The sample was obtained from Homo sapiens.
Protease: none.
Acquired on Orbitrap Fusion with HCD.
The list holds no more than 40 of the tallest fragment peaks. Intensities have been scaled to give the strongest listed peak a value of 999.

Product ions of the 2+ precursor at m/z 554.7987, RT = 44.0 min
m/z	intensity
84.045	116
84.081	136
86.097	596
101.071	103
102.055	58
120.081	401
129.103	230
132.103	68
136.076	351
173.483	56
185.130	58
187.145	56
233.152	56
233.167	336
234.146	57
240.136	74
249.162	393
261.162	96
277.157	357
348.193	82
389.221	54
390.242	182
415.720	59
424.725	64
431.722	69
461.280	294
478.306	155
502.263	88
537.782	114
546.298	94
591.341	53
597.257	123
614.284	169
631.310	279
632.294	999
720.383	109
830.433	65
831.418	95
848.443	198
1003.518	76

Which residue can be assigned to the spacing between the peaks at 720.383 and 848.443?
The peaks are 128.060 apart, matching glutamine (Q) with residue mass 128.059.

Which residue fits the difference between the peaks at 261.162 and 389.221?
The interval measures 128.059 and matches glutamine (Q), residue mass 128.059.

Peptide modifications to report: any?
No modification to report.

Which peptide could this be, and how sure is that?
FIQEEKTTL 99%

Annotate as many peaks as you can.
86.097 (immonium L/I), 120.081 (immonium F), 233.167 (a2), 848.443 (y7), 84.081 (immonium K-NH3), 84.045 (immonium E-H2O), 720.383 (y6), 101.071 (immonium Q), 261.162 (b2), 831.418 (y7-NH3), 132.103 (y1), 830.433 (y7-H2O), 424.725 (y7++), 415.720 (y7-H2O++), 102.055 (immonium E), 233.152 (y2), 389.221 (b3), 591.341 (y5)

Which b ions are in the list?
b2 and b3.